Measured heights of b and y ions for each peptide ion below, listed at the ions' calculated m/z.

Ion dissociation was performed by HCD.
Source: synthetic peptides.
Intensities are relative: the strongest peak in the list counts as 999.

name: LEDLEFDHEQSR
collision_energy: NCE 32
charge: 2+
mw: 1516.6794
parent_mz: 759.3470
peaks:
  175.119: 81  # y(1)
  243.134: 385  # b(2)
  262.151: 97  # y(2)
  358.161: 999  # b(3)
  386.173: 35  # y(6)^2+
  390.210: 194  # y(3)
  459.707: 134  # y(7)^2+
  471.245: 79  # b(4)
  500.225: 7  # b(8)^2+
  519.252: 238  # y(4)
  524.228: 112  # y(8)^2+
  580.770: 273  # y(9)^2+
  600.288: 48  # b(5)
  638.284: 310  # y(10)^2+
  656.311: 764  # y(5)
  702.805: 172  # y(11)^2+
  747.356: 7  # b(6)
  771.338: 410  # y(6)
  862.383: 13  # b(7)
  918.406: 665  # y(7)
  999.442: 27  # b(8)
  1047.449: 448  # y(8)
  1128.484: 23  # b(9)
  1160.533: 116  # y(9)
  1256.543: 15  # b(10)
  1275.560: 260  # y(10)
  1343.575: 4  # b(11)
  1404.603: 40  # y(11)

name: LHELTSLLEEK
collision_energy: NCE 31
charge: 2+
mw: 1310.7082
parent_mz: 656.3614
peaks:
  147.113: 110  # y(1)
  251.150: 905  # b(2)
  276.155: 183  # y(2)
  380.193: 394  # b(3)
  397.724: 14  # b(7)^2+
  405.198: 97  # y(3)
  493.277: 74  # b(4)
  518.282: 147  # y(4)
  594.325: 24  # b(5)
  599.819: 999  # y(10)^2+
  631.366: 50  # y(5)
  681.357: 55  # b(6)
  718.398: 123  # y(6)
  794.441: 115  # b(7)
  819.446: 240  # y(7)
  907.525: 51  # b(8)
  932.530: 352  # y(8)
  1036.567: 44  # b(9)
  1061.573: 840  # y(9)
  1165.610: 15  # b(10)
  1198.631: 29  # y(10)

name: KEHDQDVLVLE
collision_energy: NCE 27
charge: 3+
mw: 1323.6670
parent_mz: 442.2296
peaks:
  148.060: 856  # y(1)
  261.145: 306  # y(2)
  377.162: 54  # b(6)^2+
  395.204: 8  # b(3)
  426.696: 397  # b(7)^2+
  483.238: 999  # b(8)^2+
  532.772: 468  # b(9)^2+
  589.314: 37  # b(10)^2+
  638.289: 13  # b(5)
  753.316: 35  # b(6)
  852.385: 185  # b(7)
  965.469: 390  # b(8)
  1064.537: 186  # b(9)

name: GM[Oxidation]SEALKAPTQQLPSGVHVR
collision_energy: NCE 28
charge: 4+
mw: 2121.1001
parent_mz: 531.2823
peaks:
  175.119: 18  # y(1)
  205.064: 190  # b(2)
  206.127: 20  # y(3)^2+
  251.145: 3  # y(7)^3+
  255.661: 3  # y(4)^2+
  274.187: 15  # y(2)
  284.172: 13  # y(5)^2+
  292.096: 47  # b(3)
  327.688: 12  # y(6)^2+
  374.212: 2  # y(10)^3+
  376.214: 415  # y(7)^2+
  411.246: 56  # y(3)
  421.139: 17  # b(4)
  432.756: 69  # y(8)^2+
  440.246: 41  # y(12)^3+
  451.226: 3  # b(9)^2+
  463.925: 13  # y(13)^3+
  492.176: 10  # b(5)
  496.785: 21  # y(9)^2+
  501.750: 15  # b(10)^2+
  506.623: 28  # y(14)^3+
  544.318: 32  # y(15)^3+
  560.815: 9  # y(10)^2+
  565.779: 15  # b(11)^2+
  567.336: 59  # y(5)
  567.997: 34  # y(16)^3+
  605.260: 14  # b(6)
  611.011: 12  # y(17)^3+
  611.339: 28  # y(11)^2+
  629.808: 21  # b(12)^2+
  640.022: 49  # y(18)^3+
  654.368: 146  # y(6)
  659.865: 50  # y(12)^2+
  695.383: 44  # y(13)^2+
  751.421: 999  # y(7)
  759.431: 27  # y(14)^2+
  804.392: 24  # b(8)
  815.973: 14  # y(15)^2+
  851.492: 29  # y(16)^2+
  864.505: 66  # y(8)
  992.564: 27  # y(9)
  1002.492: 4  # b(10)
  1130.551: 5  # b(11)

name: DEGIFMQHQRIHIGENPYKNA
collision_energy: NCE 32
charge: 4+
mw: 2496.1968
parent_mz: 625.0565
peaks:
  204.098: 341  # y(2)
  245.077: 999  # b(2)
  296.658: 169  # y(5)^2+
  302.098: 941  # b(3)
  332.193: 308  # y(3)
  415.182: 85  # b(4)
  495.256: 70  # y(4)
  554.944: 104  # b(14)^3+
  592.309: 283  # y(5)
  602.312: 67  # y(15)^3+
  645.992: 60  # y(16)^3+
  668.323: 53  # b(17)^3+
  678.330: 38  # b(11)^2+
  695.015: 358  # y(17)^3+
  706.376: 97  # y(12)^2+
  732.709: 89  # y(18)^3+
  746.859: 472  # b(12)^2+
  751.716: 356  # y(19)^3+
  770.405: 74  # y(13)^2+
  803.390: 141  # b(20)^3+
  803.401: 141  # b(13)^2+
  831.912: 512  # b(14)^2+
  838.934: 71  # y(14)^2+
  892.416: 111  # y(8)
  896.433: 56  # b(15)^2+
  902.964: 82  # y(15)^2+
  953.455: 142  # b(16)^2+
  968.484: 89  # y(16)^2+
  1042.018: 62  # y(17)^2+

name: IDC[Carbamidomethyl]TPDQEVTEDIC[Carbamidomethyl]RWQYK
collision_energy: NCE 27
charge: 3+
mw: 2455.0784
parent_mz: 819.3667
peaks:
  147.113: 19  # y(1)
  229.118: 93  # b(2)
  310.176: 19  # y(2)
  389.149: 74  # b(3)
  490.197: 39  # b(4)
  527.269: 11  # y(7)^2+
  584.782: 9  # y(8)^2+
  749.361: 31  # y(11)^2+
  813.883: 16  # y(12)^2+
  877.912: 89  # y(13)^2+
  935.425: 53  # y(14)^2+
  983.952: 999  # y(15)^2+
  1034.476: 253  # y(16)^2+
  1053.530: 15  # y(7)
  1114.491: 217  # y(17)^2+
  1172.004: 196  # y(18)^2+
  1398.647: 12  # y(10)

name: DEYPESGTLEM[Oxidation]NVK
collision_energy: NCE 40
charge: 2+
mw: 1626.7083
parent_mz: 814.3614
peaks:
  147.113: 222  # y(1)
  245.077: 999  # b(2)
  246.181: 103  # y(2)
  360.224: 215  # y(3)
  408.140: 31  # b(3)
  507.260: 214  # y(4)
  610.795: 26  # y(11)^2+
  636.302: 155  # y(5)
  749.386: 117  # y(6)
  850.434: 50  # y(7)
  907.455: 82  # y(8)
  994.487: 216  # y(9)
  1123.530: 78  # y(10)
  1220.583: 60  # y(11)

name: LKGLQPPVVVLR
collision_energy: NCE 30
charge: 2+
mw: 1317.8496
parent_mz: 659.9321
peaks:
  175.119: 86  # y(1)
  242.186: 116  # b(2)
  299.208: 38  # b(3)
  390.261: 33  # y(7)^2+
  412.292: 43  # b(4)
  540.350: 110  # b(5)
  637.403: 11  # b(6)
  682.461: 59  # y(6)
  779.514: 999  # y(7)
  907.572: 265  # y(8)
  1020.656: 57  # y(9)
  1077.678: 389  # y(10)